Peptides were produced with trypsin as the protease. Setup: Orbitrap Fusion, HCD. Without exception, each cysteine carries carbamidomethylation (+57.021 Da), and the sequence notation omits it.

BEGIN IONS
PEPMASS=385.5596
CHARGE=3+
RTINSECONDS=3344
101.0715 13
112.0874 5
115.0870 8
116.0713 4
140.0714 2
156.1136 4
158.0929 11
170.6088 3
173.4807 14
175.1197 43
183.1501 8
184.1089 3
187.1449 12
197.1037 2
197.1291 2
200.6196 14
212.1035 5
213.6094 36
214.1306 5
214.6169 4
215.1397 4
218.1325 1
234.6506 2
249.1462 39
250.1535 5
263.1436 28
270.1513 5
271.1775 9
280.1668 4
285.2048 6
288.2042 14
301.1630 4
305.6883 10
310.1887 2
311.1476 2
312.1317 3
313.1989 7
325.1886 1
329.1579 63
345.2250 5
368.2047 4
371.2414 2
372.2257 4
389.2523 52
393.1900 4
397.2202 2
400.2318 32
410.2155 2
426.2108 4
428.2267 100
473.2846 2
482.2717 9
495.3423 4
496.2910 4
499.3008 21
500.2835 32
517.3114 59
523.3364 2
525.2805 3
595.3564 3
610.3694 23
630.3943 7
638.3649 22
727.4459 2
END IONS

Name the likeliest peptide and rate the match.
DGRVPLQTLR
Certainty: 99%

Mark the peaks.
101.0715: imm. Q, 112.0874: imm. R-17, 158.0929: y1-17, 175.1197: y1, 187.1449: TL-28 internal, 197.1291: VP internal, 214.1306: GR internal, 214.6169: b4^2+, 215.1397: TL internal, 250.1535: y4-18^2+, 263.1436: b5^2+, 271.1775: y2-17, 288.2042: y2, 301.1630: a3, 311.1476: b3-18, 312.1317: b3-17, 313.1989: GRV internal, 329.1579: b3, 371.2414: y3-18, 372.2257: y3-17, 389.2523: y3, 400.2318: a4, 410.2155: b4-18, 428.2267: b4, 482.2717: b9-17^2+, 499.3008: y4-18, 500.2835: y4-17, 517.3114: y4, 525.2805: b5, 610.3694: a6, 630.3943: y5, 638.3649: b6, 727.4459: y6

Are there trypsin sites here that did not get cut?
The chain stayed uncut after R3, which makes 1.

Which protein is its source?
Small ribosomal subunit protein uS3 (rpsC, Q72CH4), residues 169 to 178.

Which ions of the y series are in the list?
y1, y2, y3, y4, y5 and y6.